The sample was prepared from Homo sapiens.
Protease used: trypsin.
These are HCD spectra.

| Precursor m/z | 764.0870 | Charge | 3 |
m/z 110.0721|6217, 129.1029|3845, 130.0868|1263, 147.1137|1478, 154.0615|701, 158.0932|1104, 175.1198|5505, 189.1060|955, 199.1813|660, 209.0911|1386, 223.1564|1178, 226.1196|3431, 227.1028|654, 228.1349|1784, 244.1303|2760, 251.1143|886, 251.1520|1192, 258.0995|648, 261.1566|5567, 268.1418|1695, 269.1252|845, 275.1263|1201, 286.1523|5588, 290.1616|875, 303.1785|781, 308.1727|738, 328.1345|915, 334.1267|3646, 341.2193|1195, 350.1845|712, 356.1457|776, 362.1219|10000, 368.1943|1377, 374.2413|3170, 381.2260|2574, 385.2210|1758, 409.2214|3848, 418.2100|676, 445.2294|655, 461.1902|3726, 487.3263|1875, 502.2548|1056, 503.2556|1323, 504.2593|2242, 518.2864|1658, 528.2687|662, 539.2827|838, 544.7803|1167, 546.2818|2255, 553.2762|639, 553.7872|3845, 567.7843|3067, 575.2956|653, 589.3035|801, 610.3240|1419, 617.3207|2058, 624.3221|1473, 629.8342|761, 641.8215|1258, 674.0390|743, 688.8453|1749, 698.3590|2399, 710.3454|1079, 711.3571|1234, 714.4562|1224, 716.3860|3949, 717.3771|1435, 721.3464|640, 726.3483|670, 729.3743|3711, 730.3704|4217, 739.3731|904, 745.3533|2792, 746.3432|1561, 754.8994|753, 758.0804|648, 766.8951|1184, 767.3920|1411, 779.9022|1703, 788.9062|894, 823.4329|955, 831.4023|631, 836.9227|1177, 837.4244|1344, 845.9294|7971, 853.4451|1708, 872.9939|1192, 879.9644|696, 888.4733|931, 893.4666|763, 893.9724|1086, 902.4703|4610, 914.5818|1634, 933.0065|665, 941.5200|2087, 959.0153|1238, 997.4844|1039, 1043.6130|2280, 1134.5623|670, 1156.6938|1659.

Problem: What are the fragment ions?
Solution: y1 = 147.1137, y2 = 261.1566, y3 = 374.2413, y4 = 487.3263, y6 = 714.4562, y9 = 1043.6130, y10 = 1156.6938, y16^2 = 872.9939, y17^2 = 941.5200, b4 = 409.2214, b5 = 546.2818, b6 = 617.3207, b7 = 716.3860, b8 = 853.4451, b11 = 1134.5623, b11^2 = 567.7843, b12^2 = 624.3221, b13^2 = 688.8453, b14^2 = 739.3731, b15^2 = 788.9062, b16^2 = 845.9294, b17^2 = 902.4703, b18^2 = 959.0153, y1-H2O = 129.1029, y1-NH3 = 130.0868, y2-NH3 = 244.1303, y17-NH3^2 = 933.0065, b5-H2O = 528.2687, b14-H2O^2 = 730.3704, b15-H2O^2 = 779.9022, b16-H2O^2 = 836.9227, b17-H2O^2 = 893.4666, a4 = 381.2260, a5 = 518.2864, precursor-H2O^3 = 758.0804, int. LH-CO = 223.1564, int. NL = 228.1349, int. LH = 251.1520, int. HH = 275.1263, int. HAV = 308.1727, int. NLL = 341.2193, int. HHAV = 445.2294, immonium H = 110.0721, b16-H2O^2+i = 837.4244, b17-H2O^2+i = 893.9724

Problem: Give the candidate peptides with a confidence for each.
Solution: SALHHAVHSGHLETVNLLLNK
Certainty: 99%

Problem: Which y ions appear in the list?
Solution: y1, y2, y3, y4, y6, y9, y10, y16 and y17.